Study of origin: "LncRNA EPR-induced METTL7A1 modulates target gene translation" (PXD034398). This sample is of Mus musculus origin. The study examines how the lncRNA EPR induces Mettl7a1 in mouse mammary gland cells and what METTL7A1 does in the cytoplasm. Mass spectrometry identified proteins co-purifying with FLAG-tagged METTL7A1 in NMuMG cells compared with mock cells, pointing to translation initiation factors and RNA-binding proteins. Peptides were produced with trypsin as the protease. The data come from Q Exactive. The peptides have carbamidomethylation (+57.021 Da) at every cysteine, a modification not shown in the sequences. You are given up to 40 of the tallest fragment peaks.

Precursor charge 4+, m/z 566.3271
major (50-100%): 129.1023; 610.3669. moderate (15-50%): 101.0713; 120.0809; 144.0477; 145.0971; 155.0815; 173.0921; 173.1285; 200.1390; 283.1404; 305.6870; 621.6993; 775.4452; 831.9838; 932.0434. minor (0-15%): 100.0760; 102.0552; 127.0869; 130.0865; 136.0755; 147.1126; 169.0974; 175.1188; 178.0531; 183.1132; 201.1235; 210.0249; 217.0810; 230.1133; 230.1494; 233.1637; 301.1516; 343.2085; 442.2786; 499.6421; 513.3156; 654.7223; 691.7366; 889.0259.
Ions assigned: y6 at 610.3669, y6++ at 305.6870, imm. Q at 101.0713, a2 at 145.0971, y18++ at 932.0434, y15++ at 775.4452, b3-H2O at 283.1404, internal SL-CO at 173.1285, y18+++ at 621.6993, y16++ at 831.9838, b2-H2O at 155.0815, b2 at 173.0921, y1 at 175.1188, internal TK at 230.1494, y3 at 343.2085, y19+++ at 654.7223, internal SL at 201.1235, internal TQ at 230.1133, internal PA at 169.0974, y5 at 513.3156, internal SL-H2O at 183.1132, b3 at 301.1516, imm. E at 102.0552, y4 at 442.2786
Putative peptide: ATQVSLLSARPEVATKPAVPAR
Probability correct: 90%
Mods: none; Formula: C99H172N30O30; Error: -2.8 ppm; Share of listed intensity explained: 64%; Backbone bonds with an ion: 10 of 21; Source protein: RIKEN cDNA 2900026A02 gene (2900026A02Rik, A0A1B0GR85); Protein's organism: Mus musculus; Precursor neutral mass: 2261.279 Da; Order taken from the database: A1-T2, S5-L6, S8-K16, P20-A21